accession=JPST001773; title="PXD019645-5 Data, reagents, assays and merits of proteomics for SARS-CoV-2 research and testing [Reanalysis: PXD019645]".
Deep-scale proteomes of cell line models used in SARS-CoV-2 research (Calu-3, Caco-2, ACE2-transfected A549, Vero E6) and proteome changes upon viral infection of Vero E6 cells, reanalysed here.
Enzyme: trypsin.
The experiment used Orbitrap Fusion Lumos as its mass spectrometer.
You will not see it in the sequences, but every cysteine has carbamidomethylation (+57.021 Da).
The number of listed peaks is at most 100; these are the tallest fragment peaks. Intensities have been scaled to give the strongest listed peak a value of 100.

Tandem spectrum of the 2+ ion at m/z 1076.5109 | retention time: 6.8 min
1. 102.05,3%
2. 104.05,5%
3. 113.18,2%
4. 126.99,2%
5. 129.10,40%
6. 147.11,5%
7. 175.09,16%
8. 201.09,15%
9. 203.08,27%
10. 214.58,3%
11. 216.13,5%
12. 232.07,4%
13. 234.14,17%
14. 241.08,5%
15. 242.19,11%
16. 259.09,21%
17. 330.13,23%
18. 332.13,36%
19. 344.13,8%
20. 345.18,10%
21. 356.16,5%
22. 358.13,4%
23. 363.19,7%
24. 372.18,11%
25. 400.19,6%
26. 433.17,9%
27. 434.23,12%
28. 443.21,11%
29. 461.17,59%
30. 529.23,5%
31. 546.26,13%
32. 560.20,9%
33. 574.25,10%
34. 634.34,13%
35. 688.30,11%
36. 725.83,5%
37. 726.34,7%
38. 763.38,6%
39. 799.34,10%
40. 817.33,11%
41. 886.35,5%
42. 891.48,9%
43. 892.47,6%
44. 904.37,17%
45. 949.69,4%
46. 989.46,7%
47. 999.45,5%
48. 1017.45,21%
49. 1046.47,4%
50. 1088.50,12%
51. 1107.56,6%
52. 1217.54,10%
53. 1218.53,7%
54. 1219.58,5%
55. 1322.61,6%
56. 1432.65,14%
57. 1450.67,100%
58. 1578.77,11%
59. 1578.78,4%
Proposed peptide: MAEELKPMDTDKESIAESK (prob. 0.99)
Mods: none | Formula: C89H150N22O35S2 | Bond coverage: 13 of 18 | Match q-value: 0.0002 | Measured neutral mass: 2151.007 Da | Order not shown by the fragments: M1-A2, P7-D9, T10-D11, S14-I15
Assignments: y1 at 147.11 | y2 at 234.14 | y3 at 363.19 | y4 at 434.23 | y6 at 634.34 | y7 at 763.38 | y8 at 891.48 | y10 at 1107.56 | y13 at 1450.67 | y13++ at 725.83 | y14 at 1578.77 | b2 at 203.08 | b3 at 332.13 | b4 at 461.17 | b5 at 574.25 | y1-H2O at 129.10 | y2-H2O at 216.13 | y3-H2O at 345.18 | y13-H2O at 1432.65 | a2 at 175.09 | a4 at 433.17 | a5 at 546.26 | AE internal at 201.09 | EE-H2O internal at 241.08 | LK internal at 242.19 | EE internal at 259.09 | AEE internal at 330.13 | PMD internal at 344.13 | EEL internal at 372.18 | AEEL internal at 443.21 | PMDTD internal at 560.20 | PMDTDK internal at 688.30 | E immonium at 102.05 | M immonium at 104.05